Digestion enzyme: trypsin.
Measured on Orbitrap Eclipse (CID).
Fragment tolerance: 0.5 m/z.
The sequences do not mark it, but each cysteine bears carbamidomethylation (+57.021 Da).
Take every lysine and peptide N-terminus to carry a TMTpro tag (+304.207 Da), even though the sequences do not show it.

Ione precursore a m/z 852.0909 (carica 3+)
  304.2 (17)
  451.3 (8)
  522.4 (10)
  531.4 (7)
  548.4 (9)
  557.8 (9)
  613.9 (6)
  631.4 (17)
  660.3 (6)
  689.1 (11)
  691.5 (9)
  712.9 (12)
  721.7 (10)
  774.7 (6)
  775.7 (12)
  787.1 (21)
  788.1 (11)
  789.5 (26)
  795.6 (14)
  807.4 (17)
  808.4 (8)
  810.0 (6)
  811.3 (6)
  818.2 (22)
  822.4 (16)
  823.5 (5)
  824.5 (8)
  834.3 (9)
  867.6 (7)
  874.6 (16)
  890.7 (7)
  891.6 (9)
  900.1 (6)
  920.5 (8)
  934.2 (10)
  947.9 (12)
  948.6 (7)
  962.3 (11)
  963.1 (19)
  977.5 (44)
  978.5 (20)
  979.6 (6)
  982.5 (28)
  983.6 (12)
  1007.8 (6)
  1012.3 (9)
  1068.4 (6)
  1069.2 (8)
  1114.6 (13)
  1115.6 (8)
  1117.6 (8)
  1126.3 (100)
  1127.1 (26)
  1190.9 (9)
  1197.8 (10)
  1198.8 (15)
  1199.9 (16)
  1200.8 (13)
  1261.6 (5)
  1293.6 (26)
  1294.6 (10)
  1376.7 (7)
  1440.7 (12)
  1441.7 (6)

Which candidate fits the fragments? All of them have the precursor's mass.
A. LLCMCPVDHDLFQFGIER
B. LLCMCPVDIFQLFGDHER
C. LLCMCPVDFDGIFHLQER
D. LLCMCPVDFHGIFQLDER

Answer: D, LLCMCPVDFHGIFQLDER.

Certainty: 0.99
Fragment matches:
y2: 304.2
b2: 531.4
y9 2+: 557.8
y10 2+: 631.4
y5: 660.3
y11 2+: 689.1
b3: 691.5
y13 2+: 787.1
b10 2+: 789.5
y6: 807.4
y6 isotope: 808.4
b11 2+: 818.2
b4: 822.4
b4 isotope: 823.5
b12 2+: 874.6
y7: 920.5
b13 2+: 947.9
y8: 977.5
y8 isotope: 978.5
b5: 982.5
b5 isotope: 983.6
b14 2+ or y16 2+: 1012.3
y17 2+: 1069.2
y9: 1114.6
y9 isotope: 1115.6
b16 2+: 1126.3
b17 2+: 1190.9
y10: 1261.6
b8: 1293.6
b8 isotope: 1294.6
y11: 1376.7
b9: 1440.7
b9 isotope: 1441.7